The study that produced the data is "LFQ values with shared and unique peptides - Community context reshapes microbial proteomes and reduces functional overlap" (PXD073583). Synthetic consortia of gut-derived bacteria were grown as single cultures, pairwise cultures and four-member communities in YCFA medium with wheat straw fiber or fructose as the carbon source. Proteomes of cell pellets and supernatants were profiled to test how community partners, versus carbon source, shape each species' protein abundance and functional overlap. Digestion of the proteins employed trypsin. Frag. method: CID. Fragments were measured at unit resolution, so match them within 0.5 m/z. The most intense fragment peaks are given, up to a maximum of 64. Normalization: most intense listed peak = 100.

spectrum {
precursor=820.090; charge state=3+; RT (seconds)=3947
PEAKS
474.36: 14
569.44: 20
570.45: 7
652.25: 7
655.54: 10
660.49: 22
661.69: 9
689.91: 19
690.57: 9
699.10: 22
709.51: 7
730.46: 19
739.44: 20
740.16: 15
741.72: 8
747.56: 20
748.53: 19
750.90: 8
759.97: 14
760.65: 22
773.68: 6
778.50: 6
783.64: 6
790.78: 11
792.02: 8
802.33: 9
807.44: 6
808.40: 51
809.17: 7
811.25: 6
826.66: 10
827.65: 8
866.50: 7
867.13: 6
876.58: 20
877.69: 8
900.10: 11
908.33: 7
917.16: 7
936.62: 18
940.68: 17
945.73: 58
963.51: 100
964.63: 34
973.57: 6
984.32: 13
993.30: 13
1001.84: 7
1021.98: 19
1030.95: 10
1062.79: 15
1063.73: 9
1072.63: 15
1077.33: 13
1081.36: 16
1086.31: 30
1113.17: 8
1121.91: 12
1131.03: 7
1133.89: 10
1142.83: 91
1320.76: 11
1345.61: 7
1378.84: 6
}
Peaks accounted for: y4+ = 474.36, y5+ +W = 660.49, y6+ +S = 747.56, y7+ +E = 876.58, y8+ +S = 963.51, y9+ +V = 1062.79, y12+ +GNS = 1320.76, y14++ +PT = 759.97, y16++ +VN = 866.50, y17++ +T = 917.16, y18++ +G = 945.73, y20++ +GI = 1030.95, y21++ +T = 1081.36, b6+ = 569.44, b9+ +GTV = 826.66, b10+ +N = 940.68, b14++ = 655.54, b15++ +S = 699.10, b19++ = 900.10, b22++ +WDA = 1086.31, b23++ +I = 1142.83, y6-NH3+ = 730.46, y18-H2O++ = 936.62, b8-H2O+ = 709.51, b15-H2O+ = 1378.84, b20-H2O++ = 984.32, b22-H2O++ = 1077.33, b23-H2O++ = 1133.89, b20++ or y19-H2O++ = 993.30, b6+ iso1 = 570.45, y5+ iso1 = 661.69, y7+ iso1 = 877.69, y8+ iso1 = 964.63, y9+ iso1 = 1063.73
Candidates, best first: {"VVVTGIGTVNPTGNSVSESWDAIR": "99%"}
Modified residues: none
Bond coverage: 17 of 23
Taxon: Butyrivibrio fibrisolvens
Observed mass: 2457.248 Da
Stretches of unproven order: G5-I6, P11-T12, G13-N14, D21-A22